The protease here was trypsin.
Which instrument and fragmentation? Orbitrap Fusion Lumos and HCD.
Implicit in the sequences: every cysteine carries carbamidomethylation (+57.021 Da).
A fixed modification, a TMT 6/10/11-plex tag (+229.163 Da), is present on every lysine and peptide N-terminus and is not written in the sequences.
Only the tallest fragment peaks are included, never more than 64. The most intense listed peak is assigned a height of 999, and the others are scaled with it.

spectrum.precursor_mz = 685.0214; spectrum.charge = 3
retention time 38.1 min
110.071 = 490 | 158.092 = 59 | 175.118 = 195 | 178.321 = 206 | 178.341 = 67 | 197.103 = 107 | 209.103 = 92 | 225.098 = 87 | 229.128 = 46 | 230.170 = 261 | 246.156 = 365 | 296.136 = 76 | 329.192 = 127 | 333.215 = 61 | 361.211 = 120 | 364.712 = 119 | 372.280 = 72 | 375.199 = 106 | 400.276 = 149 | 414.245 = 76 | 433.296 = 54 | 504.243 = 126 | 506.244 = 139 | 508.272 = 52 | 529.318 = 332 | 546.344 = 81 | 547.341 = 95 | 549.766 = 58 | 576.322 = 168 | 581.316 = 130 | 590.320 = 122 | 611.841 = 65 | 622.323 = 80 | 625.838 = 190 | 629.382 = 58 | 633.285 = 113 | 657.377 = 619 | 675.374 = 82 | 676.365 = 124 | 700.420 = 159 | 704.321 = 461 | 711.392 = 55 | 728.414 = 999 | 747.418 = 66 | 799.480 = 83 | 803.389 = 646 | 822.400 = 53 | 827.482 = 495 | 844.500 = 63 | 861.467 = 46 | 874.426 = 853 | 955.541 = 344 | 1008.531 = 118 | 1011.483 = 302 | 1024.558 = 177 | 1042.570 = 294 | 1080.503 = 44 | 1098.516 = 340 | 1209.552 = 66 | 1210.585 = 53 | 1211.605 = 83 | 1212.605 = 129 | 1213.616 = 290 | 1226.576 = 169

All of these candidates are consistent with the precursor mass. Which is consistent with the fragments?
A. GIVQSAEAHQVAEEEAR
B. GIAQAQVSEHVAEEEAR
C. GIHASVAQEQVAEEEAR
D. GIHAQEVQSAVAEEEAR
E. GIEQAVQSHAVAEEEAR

E
Ion types: b and y; matched: 10 for A, 10 for B, 10 for C, 12 for D and 23 for E.

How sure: 0.99
Labelled peaks:
mz,ion
175.118,y1
246.156,y2
375.199,y3
504.243,y4
633.285,y5
704.321,y6
803.389,y7
874.426,y8
1011.483,y9
506.244,y9++
1098.516,y10
549.766,y10++
1226.576,y11
400.276,b2
529.318,b3
657.377,b4
728.414,b5
827.482,b6
955.541,b7
1042.570,b8
590.320,b9++
625.838,b10++
675.374,b11++
158.092,y1-NH3
229.128,y2-NH3
1080.503,y10-H2O
1209.552,y11-NH3
711.392,b5-NH3
1024.558,b8-H2O
581.316,b9-H2O++
372.280,a2
629.382,a4
700.420,a5
197.103,SH-CO internal
209.103,HA internal
225.098,SH internal
296.136,SHA internal
110.071,immonium H
230.170,whole tag
Likely also present: MFNAENGK, 2+, precursor 684.87. Ions: y2 433.296, y3 547.341, b3 622.323, y5 747.418, b5 822.400, y6 861.467, y7 1008.531